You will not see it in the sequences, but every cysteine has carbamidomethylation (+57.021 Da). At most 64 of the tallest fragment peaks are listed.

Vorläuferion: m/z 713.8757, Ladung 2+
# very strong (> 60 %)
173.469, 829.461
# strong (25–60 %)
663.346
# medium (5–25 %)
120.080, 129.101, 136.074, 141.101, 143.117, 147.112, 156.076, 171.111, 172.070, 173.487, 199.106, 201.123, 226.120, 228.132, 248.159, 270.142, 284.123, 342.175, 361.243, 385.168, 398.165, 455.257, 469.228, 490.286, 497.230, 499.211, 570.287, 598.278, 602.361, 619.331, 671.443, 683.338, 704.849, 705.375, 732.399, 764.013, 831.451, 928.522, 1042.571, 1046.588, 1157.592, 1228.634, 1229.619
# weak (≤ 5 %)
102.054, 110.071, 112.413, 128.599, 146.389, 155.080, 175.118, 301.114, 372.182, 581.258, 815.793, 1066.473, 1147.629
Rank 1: TPADNVPLEEITK [99%]
Mods: none
Chemical formula: C62H103N15O23
Calculated monoisotopic mass: 1425.7351 Da
Precursor mass error: +1.2 ppm
Explained intensity: 57%
Neutral mass: 1425.737 Da
What each peak is:
m/z 147.112: y1
m/z 248.159: y2
m/z 361.243: y3
m/z 490.286: y4
m/z 619.331: y5
m/z 829.461: y7
m/z 928.522: y8
m/z 1042.571: y9
m/z 1157.592: y10
m/z 1228.634: y11
m/z 663.346: y12²⁺
m/z 199.106: b2
m/z 270.142: b3
m/z 385.168: b4
m/z 499.211: b5
m/z 598.278: b6
m/z 129.101: y1-H2O
m/z 581.258: b6-NH3
m/z 171.111: a2
m/z 570.287: a6
m/z 284.123: internal PAD
m/z 301.114: internal ADN
m/z 398.165: internal PADN
m/z 469.228: internal PLEE
m/z 497.230: internal PADNV
m/z 102.054: imm E

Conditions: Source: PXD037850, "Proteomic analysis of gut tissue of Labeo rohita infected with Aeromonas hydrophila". Organism of origin: Labeo rohita. SDS lysis, FASP trypsin digestion, C18 tip cleanup; 1 ug peptides on Easy-nLC 1200 with Orbitrap Fusion, 120 min gradient, DDA, label-free quantification. Sample conditions: material: intestine tissue; treatment: vehicle (PBS injection); time: 48 hours post infection. Proteolytic enzyme: trypsin. Fragmentation by HCD; spectra measured on Orbitrap Fusion.